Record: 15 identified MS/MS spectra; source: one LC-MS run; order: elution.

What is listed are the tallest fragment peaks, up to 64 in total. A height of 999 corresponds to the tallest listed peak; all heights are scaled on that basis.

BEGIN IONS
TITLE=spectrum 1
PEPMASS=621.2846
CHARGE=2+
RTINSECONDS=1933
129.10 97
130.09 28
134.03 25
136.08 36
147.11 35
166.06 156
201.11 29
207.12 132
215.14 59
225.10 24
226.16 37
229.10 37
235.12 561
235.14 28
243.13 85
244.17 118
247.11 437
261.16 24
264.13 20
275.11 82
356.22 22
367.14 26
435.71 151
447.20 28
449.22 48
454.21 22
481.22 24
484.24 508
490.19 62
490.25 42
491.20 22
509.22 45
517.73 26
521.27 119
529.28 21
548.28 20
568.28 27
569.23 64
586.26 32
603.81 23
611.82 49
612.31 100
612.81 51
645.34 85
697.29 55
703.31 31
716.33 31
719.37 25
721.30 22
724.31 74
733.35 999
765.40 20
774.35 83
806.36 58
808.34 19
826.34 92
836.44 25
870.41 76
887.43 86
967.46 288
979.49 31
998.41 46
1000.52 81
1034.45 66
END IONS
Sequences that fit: {"C[+58.0055]IPHPDYNPK": "very likely, 90%"}
Neutral mass: 1240.555 Da
Assigned peaks:
129.10	y(1)-H2O
130.09	y(1)-NH3
134.03	a(1)
136.08	Imm-Y
147.11	y(1)
207.12	internal-PH-CO
226.16	y(2)-H2O
235.12	internal-PH
244.17	y(2)
247.11	a(2)
275.11	b(2)
435.71	y(7)^2+
447.20	internal-PHPD
481.22	a(4)
484.24	y(8)^2+
490.19	internal-PDYN
491.20	internal-PDYN M+1
509.22	b(4)
521.27	y(4)
716.33	y(6)-NH3
721.30	b(6)
724.31	internal-PHPDYN
733.35	y(6)
870.41	y(7)
967.46	y(8)
998.41	b(8)

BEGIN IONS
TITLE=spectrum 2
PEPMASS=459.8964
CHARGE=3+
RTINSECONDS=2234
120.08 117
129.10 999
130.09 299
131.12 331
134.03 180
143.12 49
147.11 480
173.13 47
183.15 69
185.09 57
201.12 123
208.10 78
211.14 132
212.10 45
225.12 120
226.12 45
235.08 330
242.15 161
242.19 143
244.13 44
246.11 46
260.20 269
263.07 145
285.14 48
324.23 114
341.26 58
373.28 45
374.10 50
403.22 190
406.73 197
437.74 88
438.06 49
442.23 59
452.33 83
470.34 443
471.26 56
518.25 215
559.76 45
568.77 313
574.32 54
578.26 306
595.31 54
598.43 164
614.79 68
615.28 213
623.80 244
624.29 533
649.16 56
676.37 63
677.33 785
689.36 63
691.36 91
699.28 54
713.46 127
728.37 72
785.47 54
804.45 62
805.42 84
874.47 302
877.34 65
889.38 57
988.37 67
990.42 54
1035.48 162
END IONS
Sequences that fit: {"LQTC[+58.0055]C[+58.0055]DKPLLK": "very likely, 90%"}
Neutral mass: 1376.667 Da
Assigned peaks:
129.10	y(1)-H2O
130.09	y(1)-NH3
147.11	y(1)
225.12	b(2)-NH3
242.15	b(2)
242.19	y(2)-H2O
260.20	y(2)
324.23	internal-PLL
373.28	y(3)
437.74	y(7)^2+
438.06	internal-C[+58.0055]C[+58.0055]D
452.33	y(4)-H2O
470.34	y(4)
518.25	y(8)^2+
568.77	y(9)^2+
598.43	y(5)
623.80	y(10)-H2O^2+
624.29	y(10)-NH3^2+
713.46	y(6)
874.47	y(7)
988.37	b(8)-NH3
1035.48	y(8)

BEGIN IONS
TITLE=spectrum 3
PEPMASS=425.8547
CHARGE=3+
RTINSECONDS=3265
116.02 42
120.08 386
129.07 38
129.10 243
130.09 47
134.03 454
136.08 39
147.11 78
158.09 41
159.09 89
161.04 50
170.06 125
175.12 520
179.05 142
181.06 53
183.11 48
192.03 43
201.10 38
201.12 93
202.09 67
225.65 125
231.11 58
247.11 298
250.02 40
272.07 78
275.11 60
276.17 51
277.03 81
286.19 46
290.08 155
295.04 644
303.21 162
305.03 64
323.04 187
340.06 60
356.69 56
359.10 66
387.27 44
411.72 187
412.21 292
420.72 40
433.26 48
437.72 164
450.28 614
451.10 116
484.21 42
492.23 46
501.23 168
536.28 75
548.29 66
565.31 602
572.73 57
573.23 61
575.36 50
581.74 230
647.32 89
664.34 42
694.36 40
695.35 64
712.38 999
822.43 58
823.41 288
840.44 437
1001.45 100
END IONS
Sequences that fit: {"IC[+58.0055]C[+58.0055]QFDFKR": "very likely, 90%"}
Neutral mass: 1274.542 Da
Assigned peaks:
120.08	Imm-F
158.09	y(1)-NH3
175.12	y(1)
225.65	y(3)^2+
247.11	a(2)
275.11	b(2)
276.17	internal-FK
286.19	y(2)-NH3
290.08	internal-C[+58.0055]Q
295.04	internal-C[+58.0055]C[+58.0055]-CO
303.21	y(2)
323.04	internal-C[+58.0055]C[+58.0055]
356.69	y(5)^2+
411.72	y(6)-H2O^2+
412.21	y(6)-NH3^2+
420.72	y(6)^2+
433.26	y(3)-NH3
450.28	y(3)
451.10	internal-C[+58.0055]C[+58.0055]Q
492.23	y(7)-H2O^2+
501.23	y(7)^2+
548.29	y(4)-NH3
565.31	y(4)
572.73	y(8)-H2O^2+
573.23	y(8)-NH3^2+
581.74	y(8)^2+
694.36	y(5)-H2O
695.35	y(5)-NH3
712.38	y(5)
822.43	y(6)-H2O
823.41	y(6)-NH3
840.44	y(6)
1001.45	y(7)

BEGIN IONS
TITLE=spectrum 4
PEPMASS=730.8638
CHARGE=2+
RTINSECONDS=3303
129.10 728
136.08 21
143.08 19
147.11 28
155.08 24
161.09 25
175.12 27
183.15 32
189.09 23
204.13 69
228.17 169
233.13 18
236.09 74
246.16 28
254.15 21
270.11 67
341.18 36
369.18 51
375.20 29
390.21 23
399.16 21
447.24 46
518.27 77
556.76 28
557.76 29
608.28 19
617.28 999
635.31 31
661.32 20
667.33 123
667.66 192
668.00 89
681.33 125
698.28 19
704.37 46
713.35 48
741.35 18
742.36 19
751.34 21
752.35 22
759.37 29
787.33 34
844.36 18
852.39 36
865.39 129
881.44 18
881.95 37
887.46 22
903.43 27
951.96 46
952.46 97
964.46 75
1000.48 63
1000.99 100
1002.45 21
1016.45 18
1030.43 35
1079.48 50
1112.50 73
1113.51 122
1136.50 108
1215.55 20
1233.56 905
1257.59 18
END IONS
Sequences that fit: {"VKPGDVC[+58.0055]SVAGWGK": "very likely, 90%"}
Neutral mass: 1459.713 Da
Assigned peaks:
129.10	y(1)-H2O
147.11	y(1)
155.08	internal-PG
204.13	y(2)
228.17	b(2)
270.11	internal-PGD
369.18	internal-PGDV
390.21	y(3)
447.24	y(4)
518.27	y(5)
608.28	y(12)-H2O^2+
617.28	y(12)^2+
681.33	y(13)^2+
704.37	y(7)
865.39	y(8)
964.46	y(9)
1079.48	y(10)
1136.50	y(11)
1215.55	y(12)-H2O
1233.56	y(12)
1257.59	b(12)

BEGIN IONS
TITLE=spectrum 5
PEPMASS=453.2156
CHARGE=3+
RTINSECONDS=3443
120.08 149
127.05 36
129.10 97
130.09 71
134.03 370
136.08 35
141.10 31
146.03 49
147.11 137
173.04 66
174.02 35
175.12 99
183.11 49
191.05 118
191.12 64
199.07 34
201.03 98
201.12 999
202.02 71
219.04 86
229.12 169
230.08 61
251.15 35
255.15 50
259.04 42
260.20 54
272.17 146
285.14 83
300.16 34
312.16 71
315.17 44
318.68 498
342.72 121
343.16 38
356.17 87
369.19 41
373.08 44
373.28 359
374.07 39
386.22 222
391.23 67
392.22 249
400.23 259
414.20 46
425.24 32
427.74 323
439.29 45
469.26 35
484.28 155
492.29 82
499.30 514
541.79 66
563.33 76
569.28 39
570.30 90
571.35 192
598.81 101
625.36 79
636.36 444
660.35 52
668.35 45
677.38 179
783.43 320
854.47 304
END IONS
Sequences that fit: {"C[+58.0055]GGDIAFHLNPR": "very likely, 90%"}
Neutral mass: 1356.625 Da
Assigned peaks:
120.08	Imm-F
134.03	a(1)
175.12	y(1)
191.05	a(2)
201.03	b(2)-H2O
201.12	internal-DI-CO
219.04	b(2)
229.12	internal-DI
230.08	internal-GGD
251.15	internal-HL
255.15	y(2)-NH3
272.17	y(2)
285.14	internal-FH
300.16	internal-DIA
318.68	y(5)^2+
343.16	internal-GGDI
356.17	internal-AFH
369.19	y(3)-NH3
373.08	b(4)-H2O
386.22	y(3)
392.22	y(6)^2+
427.74	y(7)^2+
469.26	internal-IAFH
484.28	y(8)^2+
499.30	y(4)
541.79	y(9)^2+
570.30	y(10)^2+
598.81	y(11)^2+
636.36	y(5)
783.43	y(6)
854.47	y(7)

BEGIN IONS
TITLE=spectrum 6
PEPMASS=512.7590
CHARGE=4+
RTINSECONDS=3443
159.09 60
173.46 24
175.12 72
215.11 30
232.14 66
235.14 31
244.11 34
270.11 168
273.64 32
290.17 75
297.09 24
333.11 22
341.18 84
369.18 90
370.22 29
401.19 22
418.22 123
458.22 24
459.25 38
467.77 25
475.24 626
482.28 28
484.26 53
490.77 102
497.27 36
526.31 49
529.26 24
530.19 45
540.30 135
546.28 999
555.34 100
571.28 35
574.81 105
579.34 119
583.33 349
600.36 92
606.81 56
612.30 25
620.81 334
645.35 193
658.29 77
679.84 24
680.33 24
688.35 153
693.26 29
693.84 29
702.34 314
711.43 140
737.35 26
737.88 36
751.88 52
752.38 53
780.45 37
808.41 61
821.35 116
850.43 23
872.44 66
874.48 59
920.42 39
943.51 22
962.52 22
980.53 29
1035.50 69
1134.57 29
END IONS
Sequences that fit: {"RNVNVKPGDVC[+58.0055]YVAGWGR": "very likely, 90%"}
Neutral mass: 2047.007 Da
Assigned peaks:
159.09	Imm-W
175.12	y(1)
215.11	y(2)-NH3
232.14	y(2)
244.11	internal-GW
270.11	internal-PGD
273.64	y(5)^2+
369.18	internal-PGDV
370.22	b(3)
401.19	y(3)-NH3
418.22	y(3)
458.22	y(4)-NH3
475.24	y(4)
484.26	b(4)
490.77	b(9)^2+
529.26	y(5)-NH3
530.19	internal-PGDVC[+58.0055]
540.30	b(10)^2+
546.28	y(5)
555.34	a(5)
583.33	b(5)
612.30	b(11)-NH3^2+
620.81	b(11)^2+
645.35	y(6)
693.26	internal-PGDVC[+58.0055]Y
702.34	b(12)^2+
711.43	b(6)
751.88	b(13)^2+
752.38	b(13)^2+ M+1
808.41	y(7)
962.52	b(9)-H2O
980.53	b(9)

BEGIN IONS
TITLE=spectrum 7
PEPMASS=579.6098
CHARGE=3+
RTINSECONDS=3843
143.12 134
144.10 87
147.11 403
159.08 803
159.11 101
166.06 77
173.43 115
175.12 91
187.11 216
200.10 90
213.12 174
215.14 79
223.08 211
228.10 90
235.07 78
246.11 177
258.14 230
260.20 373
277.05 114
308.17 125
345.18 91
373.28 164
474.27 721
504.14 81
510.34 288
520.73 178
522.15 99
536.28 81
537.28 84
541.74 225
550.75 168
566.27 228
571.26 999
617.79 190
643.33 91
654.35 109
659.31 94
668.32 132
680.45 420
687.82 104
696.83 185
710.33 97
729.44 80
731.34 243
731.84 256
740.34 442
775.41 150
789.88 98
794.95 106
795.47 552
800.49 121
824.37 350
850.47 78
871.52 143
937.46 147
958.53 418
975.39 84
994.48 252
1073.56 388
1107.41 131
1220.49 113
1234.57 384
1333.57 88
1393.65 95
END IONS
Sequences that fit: {"SAVSGTC[+58.0055]DYDGLHIIK": "very likely, 90%"}
Neutral mass: 1735.808 Da
Assigned peaks:
147.11	y(1)
159.08	b(2)
159.11	internal-VS-CO
187.11	internal-VS
228.10	internal-SGT-H2O
246.11	internal-SGT
258.14	b(3)
260.20	y(2)
277.05	internal-C[+58.0055]D
308.17	internal-GLH
345.18	b(4)
373.28	y(3)
510.34	y(4)
537.28	y(9)^2+
617.79	y(10)^2+
659.31	y(11)-H2O^2+
668.32	y(11)^2+
680.45	y(6)
687.82	y(12)-H2O^2+
696.83	y(12)^2+
731.34	y(13)-H2O^2+
731.84	y(13)-H2O^2+ M+1
740.34	y(13)^2+
789.88	y(14)^2+
795.47	y(7)
958.53	y(8)
1073.56	y(9)
1234.57	y(10)

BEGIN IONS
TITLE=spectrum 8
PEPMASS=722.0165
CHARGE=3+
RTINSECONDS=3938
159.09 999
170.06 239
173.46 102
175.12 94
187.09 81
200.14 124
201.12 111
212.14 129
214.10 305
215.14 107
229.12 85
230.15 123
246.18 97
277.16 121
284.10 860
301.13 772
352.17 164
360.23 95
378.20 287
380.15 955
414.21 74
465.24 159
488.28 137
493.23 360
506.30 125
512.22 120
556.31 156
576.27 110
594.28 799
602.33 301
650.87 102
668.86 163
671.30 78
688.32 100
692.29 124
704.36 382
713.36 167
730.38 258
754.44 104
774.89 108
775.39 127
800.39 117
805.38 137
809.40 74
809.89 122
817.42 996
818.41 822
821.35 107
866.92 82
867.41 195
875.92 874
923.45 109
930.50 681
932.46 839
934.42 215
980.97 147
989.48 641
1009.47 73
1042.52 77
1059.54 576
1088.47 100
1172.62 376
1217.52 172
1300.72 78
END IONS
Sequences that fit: {"WNIDSSC[+58.0055]KLELSQNQNVK": "very likely, 90%"}
Neutral mass: 2163.028 Da
Assigned peaks:
159.09	Imm-W
201.12	internal-LS
229.12	internal-ID
246.18	y(2)
284.10	b(2)-NH3
301.13	b(2)
360.23	y(3)
414.21	b(3)
488.28	y(4)
512.22	b(4)-NH3
602.33	y(5)
650.87	y(11)^2+
713.36	y(6)-NH3
730.38	y(6)
774.89	y(13)^2+
775.39	y(13)^2+ M+1
800.39	y(7)-NH3
809.40	y(14)-H2O^2+
809.89	y(14)-NH3^2+
817.42	y(7)
818.41	y(14)^2+
866.92	y(15)-H2O^2+
867.41	y(15)-NH3^2+
875.92	y(15)^2+
923.45	y(16)-H2O^2+
930.50	y(8)
932.46	y(16)^2+
980.97	y(17)-NH3^2+
989.48	y(17)^2+
1009.47	b(17)^2+
1042.52	y(9)-NH3
1059.54	y(9)
1088.47	b(9)-NH3
1172.62	y(10)
1217.52	b(10)-NH3
1300.72	y(11)

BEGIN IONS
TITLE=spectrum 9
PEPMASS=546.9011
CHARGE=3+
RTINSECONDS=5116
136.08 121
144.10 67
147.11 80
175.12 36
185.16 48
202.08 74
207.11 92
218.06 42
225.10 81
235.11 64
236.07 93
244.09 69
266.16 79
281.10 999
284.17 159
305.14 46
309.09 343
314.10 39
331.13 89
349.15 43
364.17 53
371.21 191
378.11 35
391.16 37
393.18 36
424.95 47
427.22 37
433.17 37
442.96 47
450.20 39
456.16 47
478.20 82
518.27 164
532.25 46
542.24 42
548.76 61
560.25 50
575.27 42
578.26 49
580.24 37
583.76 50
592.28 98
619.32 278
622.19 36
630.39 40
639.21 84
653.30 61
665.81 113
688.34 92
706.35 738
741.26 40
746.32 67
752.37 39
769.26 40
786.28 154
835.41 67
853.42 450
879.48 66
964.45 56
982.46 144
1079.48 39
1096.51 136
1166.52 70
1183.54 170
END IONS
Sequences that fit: {"FC[+58.0055]FSNEFSTFSHK": "very likely, 90%"}
Neutral mass: 1637.681 Da
Assigned peaks:
147.11	y(1)
202.08	internal-SN
207.11	internal-FS-CO
225.10	internal-SH
235.11	internal-FS
244.09	internal-NE
266.16	y(2)-H2O
281.10	a(2)
284.17	y(2)
309.09	b(2)
331.13	internal-SNE
349.15	internal-FSN
371.21	y(3)
391.16	internal-NEF
427.22	y(7)^2+
456.16	b(3)
478.20	internal-FSNE
518.27	y(4)
548.76	y(9)^2+
583.76	y(10)-NH3^2+
592.28	y(10)^2+
619.32	y(5)
665.81	y(11)^2+
688.34	y(6)-H2O
706.35	y(6)
746.32	y(12)^2+
769.26	b(6)-NH3
786.28	b(6)
835.41	y(7)-H2O
853.42	y(7)
964.45	y(8)-H2O
982.46	y(8)
1079.48	y(9)-NH3
1096.51	y(9)
1166.52	y(10)-NH3
1183.54	y(10)

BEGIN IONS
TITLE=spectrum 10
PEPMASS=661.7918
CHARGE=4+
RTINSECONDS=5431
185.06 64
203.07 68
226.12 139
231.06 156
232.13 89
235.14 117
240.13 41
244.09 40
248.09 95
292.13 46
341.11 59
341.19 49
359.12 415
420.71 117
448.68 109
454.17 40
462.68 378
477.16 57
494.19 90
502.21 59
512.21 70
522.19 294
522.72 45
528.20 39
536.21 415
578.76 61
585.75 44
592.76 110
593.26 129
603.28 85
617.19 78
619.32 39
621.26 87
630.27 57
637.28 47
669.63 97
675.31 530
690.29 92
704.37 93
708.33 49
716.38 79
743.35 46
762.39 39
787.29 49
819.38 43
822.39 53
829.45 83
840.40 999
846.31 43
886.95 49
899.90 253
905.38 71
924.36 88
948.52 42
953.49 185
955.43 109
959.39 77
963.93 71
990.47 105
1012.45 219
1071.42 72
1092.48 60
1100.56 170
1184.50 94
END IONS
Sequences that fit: {"DDQYVPQC[+58.0055]DDLGHFIPLQC[+58.0055]HGK": "very likely, 90%"}
Neutral mass: 2643.138 Da
Assigned peaks:
203.07	a(2)
226.12	internal-PQ
231.06	b(2)
244.09	internal-DQ
292.13	internal-QY
341.11	b(3)-H2O
341.19	y(3)
359.12	b(3)
420.71	y(7)^2+
494.19	a(4)
502.21	y(4)
522.19	b(4)
593.26	a(5)
617.19	internal-PQC[+58.0055]DD
619.32	y(10)^2+
621.26	b(5)
630.27	y(5)
637.28	internal-PLQC[+58.0055]H
675.31	y(17)^3+
704.37	y(12)^2+
708.33	y(18)^3+
743.35	y(6)
819.38	y(14)^2+
840.40	y(7)
899.90	y(15)^2+
953.49	y(8)
955.43	y(16)-NH3^2+
963.93	y(16)^2+
1012.45	y(17)^2+
1100.56	y(9)

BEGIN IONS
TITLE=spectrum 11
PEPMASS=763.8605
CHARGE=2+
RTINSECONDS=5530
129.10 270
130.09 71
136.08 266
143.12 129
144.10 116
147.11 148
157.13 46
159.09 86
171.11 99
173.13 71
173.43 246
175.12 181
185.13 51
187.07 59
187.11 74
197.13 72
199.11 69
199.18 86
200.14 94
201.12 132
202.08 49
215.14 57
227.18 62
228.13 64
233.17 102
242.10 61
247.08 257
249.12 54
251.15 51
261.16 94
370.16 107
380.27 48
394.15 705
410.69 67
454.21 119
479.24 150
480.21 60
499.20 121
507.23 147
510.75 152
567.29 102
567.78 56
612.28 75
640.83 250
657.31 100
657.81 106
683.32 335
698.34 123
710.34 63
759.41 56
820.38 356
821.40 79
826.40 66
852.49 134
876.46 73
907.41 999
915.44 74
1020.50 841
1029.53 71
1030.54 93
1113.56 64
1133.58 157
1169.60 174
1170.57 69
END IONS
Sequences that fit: {"MDFILSHALYC[+58.0055]R": "very likely, 90%"}
Neutral mass: 1525.706 Da
Assigned peaks:
136.08	Imm-Y
157.13	internal-AL-CO
173.13	internal-LS-CO
175.12	y(1)
185.13	internal-AL
199.18	internal-IL-CO
201.12	internal-LS
227.18	internal-IL
233.17	internal-FI-CO
247.08	b(2)
261.16	internal-FI
394.15	b(3)
410.69	y(6)^2+
454.21	y(7)^2+
479.24	a(4)
499.20	y(3)
507.23	b(4)
510.75	y(8)^2+
567.29	y(9)^2+
612.28	y(4)
640.83	y(10)^2+
683.32	y(5)
698.34	y(11)^2+
820.38	y(6)
821.40	y(6) M+1
826.40	b(7)-H2O
907.41	y(7)
915.44	b(8)
1020.50	y(8)
1133.58	y(9)

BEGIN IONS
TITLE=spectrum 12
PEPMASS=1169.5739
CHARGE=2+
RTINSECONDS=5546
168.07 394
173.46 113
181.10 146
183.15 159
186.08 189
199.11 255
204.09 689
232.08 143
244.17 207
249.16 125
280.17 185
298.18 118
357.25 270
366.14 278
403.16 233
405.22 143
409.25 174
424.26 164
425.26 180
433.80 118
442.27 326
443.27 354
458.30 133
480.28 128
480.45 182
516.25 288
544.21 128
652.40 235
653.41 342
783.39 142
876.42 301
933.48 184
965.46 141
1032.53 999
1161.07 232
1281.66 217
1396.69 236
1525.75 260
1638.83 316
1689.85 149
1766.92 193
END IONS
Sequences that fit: {"LC[+58.0055]PTVQLEDIC[+58.0055]NHQGLTPLK": "very likely, 90%"}
Neutral mass: 2337.133 Da
Assigned peaks:
280.17	internal-PTV-H2O
298.18	internal-PTV
357.25	y(3)
442.27	internal-TVQL
458.30	y(4)
933.48	y(16)^2+
1032.53	y(18)^2+
1161.07	precursor-NH3^2+
1281.66	y(11)
1396.69	y(12)
1525.75	y(13)
1638.83	y(14)
1766.92	y(15)

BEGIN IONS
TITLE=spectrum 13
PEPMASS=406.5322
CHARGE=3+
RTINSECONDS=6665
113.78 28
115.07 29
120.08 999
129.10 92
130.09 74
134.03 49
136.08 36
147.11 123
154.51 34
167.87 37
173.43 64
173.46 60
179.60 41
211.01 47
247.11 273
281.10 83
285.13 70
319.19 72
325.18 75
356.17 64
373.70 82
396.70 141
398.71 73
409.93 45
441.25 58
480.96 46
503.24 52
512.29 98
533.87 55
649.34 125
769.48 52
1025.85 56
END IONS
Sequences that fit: {"FC[+58.0055]LFHAFFK": "very likely, 90%"}
Neutral mass: 1216.575 Da
Assigned peaks:
120.08	Imm-F
129.10	y(1)-H2O
130.09	y(1)-NH3
147.11	y(1)
281.10	a(2)
285.13	internal-FH
325.18	y(5)^2+
356.17	internal-FHA
398.71	y(6)^2+
441.25	y(3)
503.24	internal-FHAF
512.29	y(4)
649.34	y(5)

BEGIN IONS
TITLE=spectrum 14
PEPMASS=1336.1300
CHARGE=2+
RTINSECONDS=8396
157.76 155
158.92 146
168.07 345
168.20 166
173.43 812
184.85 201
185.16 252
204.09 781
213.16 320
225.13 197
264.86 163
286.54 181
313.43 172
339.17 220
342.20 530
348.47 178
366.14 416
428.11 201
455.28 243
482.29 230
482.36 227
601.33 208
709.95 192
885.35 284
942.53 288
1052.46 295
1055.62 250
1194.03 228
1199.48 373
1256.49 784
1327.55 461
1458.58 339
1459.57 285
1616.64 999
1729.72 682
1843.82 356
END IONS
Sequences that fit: {"VIEINPYLLGTMAGGAADC[+58.0055]SFWER": "very likely, 90%"}
Neutral mass: 2670.245 Da
Assigned peaks:
185.16	a(2)
213.16	b(2)
342.20	b(3)
455.28	b(4)
885.35	y(6)
942.53	b(8)
1055.62	b(9)
1199.48	y(10)
1256.49	y(11)
1327.55	y(12)
1458.58	y(13)
1459.57	y(13) M+1
1616.64	y(15)
1729.72	y(16)

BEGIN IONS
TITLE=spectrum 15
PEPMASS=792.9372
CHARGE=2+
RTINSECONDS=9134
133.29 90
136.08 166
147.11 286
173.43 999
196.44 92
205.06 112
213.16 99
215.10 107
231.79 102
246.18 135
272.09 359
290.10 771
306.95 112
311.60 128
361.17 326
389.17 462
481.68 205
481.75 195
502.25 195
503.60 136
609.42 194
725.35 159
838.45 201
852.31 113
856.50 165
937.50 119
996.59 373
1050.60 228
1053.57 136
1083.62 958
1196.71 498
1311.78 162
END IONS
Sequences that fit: {"SSDVLSC[+58.0055]ILHLLVK": "very likely, 90%"}
Neutral mass: 1583.860 Da
Assigned peaks:
147.11	y(1)
213.16	internal-VL
215.10	internal-DV
246.18	y(2)
272.09	b(3)-H2O
290.10	b(3)
361.17	a(4)
389.17	b(4)
502.25	b(5)
609.42	y(5)
996.59	y(8)
1083.62	y(9)
1196.71	y(10)

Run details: Species of origin: Mus musculus. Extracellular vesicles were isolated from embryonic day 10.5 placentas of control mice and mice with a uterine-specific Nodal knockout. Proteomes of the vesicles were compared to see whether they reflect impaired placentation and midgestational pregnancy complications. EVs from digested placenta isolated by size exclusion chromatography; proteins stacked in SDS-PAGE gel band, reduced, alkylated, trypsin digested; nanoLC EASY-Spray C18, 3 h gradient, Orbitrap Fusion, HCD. The protease here was trypsin. Run on Orbitrap Fusion.